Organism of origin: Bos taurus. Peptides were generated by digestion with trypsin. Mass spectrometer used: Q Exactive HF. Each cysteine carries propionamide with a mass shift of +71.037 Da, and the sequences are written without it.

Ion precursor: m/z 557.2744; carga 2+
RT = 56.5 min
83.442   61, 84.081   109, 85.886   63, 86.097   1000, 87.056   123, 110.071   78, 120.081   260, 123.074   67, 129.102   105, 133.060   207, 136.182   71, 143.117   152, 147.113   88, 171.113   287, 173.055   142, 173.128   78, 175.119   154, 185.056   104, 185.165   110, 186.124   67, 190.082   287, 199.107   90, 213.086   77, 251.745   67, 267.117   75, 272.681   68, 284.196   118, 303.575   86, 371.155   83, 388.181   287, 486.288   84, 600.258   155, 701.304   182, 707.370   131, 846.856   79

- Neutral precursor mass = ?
  1112.534 Da, the result of (m/z minus 1.00728) times 2.

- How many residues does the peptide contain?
  The peptide is 11 residues long.

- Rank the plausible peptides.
  GLLETPDPTGN (99%)

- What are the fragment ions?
  133.060 is y1 +N | 190.082 is y2 +G | 388.181 is y4 +PT | 600.258 is y6 +PD | 701.304 is y7 +T | 171.113 is b2 +GL | 284.196 is b3 +L | 173.055 is y2-NH3 | 371.155 is y4-NH3 | 143.117 is a2 | 199.107 is TP internal | 213.086 is PD internal | 86.097 is L/I immonium | 87.056 is N immonium